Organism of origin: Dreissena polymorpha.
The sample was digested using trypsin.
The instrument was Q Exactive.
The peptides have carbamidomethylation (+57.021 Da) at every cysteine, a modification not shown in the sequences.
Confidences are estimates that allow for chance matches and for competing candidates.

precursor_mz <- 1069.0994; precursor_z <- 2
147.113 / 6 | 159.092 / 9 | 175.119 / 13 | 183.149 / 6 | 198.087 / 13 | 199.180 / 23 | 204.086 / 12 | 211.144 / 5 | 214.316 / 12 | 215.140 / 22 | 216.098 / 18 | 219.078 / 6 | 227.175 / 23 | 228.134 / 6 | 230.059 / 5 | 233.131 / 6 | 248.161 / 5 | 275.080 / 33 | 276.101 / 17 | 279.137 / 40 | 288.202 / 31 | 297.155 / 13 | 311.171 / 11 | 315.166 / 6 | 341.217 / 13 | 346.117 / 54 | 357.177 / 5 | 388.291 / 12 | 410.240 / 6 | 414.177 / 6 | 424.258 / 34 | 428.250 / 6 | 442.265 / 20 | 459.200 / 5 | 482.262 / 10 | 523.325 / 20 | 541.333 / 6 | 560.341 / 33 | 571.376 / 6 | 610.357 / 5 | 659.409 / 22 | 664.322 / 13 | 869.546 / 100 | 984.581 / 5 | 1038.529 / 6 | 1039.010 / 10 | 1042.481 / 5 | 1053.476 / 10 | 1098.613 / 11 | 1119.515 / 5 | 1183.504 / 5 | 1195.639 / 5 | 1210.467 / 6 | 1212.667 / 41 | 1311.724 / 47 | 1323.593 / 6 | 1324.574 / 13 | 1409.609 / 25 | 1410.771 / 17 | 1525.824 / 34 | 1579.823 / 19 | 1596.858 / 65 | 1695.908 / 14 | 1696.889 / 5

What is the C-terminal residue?
The residue is lysine (K).

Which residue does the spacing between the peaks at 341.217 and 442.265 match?
Gap of 101.048 observed, consistent with residue mass 101.048 for threonine (T).

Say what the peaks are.
869.546 y8 | 1596.858 y15 | 1311.724 y12 | 1212.667 y11 | 1525.824 y14 | 424.258 b4-H2O | 560.341 y5 | 199.180 a2 | 227.175 b2 | 659.409 y6 | 523.325 b5-H2O | 442.265 b4 | 1579.823 y15-NH3 | 216.098 internal NT | 1695.908 y16 | 341.217 b3 | 198.087 internal NT-H2O | 297.155 internal NTV-H2O | 388.291 y3 | 1098.613 y10 | 482.262 internal PIVGD | 428.250 internal INTV | 147.113 y1 | 228.134 internal IN | 541.333 b5 | 183.149 internal PI-CO | 315.166 internal NTV | 1195.639 y11-NH3 | 610.357 internal PIVGDK | 984.581 y9 | 211.144 internal PI

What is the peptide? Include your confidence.
LINTVADVVNNDPIVGDKLK [near certain]

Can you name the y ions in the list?
y1, y3, y5, y6, y8, y9, y10, y11, y12, y14, y15 and y16.